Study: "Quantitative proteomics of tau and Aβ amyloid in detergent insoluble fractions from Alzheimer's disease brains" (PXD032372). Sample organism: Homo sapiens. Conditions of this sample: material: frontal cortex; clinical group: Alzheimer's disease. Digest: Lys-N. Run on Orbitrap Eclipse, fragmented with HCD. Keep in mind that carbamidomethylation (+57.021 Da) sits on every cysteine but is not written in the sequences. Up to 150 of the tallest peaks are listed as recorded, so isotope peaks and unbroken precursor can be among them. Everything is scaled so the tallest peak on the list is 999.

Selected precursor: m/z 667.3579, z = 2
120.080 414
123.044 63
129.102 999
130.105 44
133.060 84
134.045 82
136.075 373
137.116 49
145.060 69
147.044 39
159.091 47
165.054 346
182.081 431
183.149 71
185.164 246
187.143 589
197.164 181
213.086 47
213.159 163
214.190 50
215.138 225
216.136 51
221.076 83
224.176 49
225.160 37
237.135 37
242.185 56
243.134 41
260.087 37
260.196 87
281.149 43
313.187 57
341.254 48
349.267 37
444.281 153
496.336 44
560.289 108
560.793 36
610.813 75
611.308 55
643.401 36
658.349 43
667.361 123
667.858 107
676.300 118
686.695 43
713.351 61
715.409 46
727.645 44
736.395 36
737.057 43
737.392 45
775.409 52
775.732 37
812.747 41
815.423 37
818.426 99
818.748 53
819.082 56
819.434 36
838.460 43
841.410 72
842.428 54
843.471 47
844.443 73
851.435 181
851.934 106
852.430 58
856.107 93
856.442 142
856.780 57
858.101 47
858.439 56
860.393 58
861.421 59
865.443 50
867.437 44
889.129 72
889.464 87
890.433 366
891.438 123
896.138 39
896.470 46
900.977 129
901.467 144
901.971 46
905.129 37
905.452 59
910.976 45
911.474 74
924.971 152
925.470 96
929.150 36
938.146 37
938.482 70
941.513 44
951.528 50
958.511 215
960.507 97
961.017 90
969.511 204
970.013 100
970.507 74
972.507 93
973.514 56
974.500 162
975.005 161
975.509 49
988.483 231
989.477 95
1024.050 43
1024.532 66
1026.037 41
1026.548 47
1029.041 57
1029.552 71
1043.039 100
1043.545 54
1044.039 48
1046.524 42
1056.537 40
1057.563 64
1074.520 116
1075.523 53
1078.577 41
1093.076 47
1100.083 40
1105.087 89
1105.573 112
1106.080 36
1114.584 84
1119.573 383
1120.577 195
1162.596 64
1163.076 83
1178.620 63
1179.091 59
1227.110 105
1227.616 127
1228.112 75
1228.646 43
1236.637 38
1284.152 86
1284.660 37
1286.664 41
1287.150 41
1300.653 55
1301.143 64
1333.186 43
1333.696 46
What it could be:
1. TIFQERDPSKI: 0.99
Molecular formula: C59H96N16O19
Calculated monoisotopic mass: 1332.7038 Da
Precursor error: -1.9 ppm
Intensity explained: 25%
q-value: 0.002
Measured neutral mass: 1332.701 Da
Order taken from the database: T1-I2, P8-S9, K10-I11
Marked peaks:
120.080,immonium F
187.143,a2+
215.138,b2+
242.185,y2-H2O+
260.196,y2+
313.187,int PSK
444.281,y4+
560.289,y9++
560.793,y9++ 13C
658.349,precursor-H2O++
667.361,precursor++
667.858,precursor++ 13C
715.409,y6+
775.409,b6+
844.443,y7+
890.433,b7+
891.438,b7+ 13C
972.507,y8+
973.514,y8+ 13C
1046.524,a9+
1074.520,b9+
1075.523,b9+ 13C
1119.573,y9+
1120.577,y9+ 13C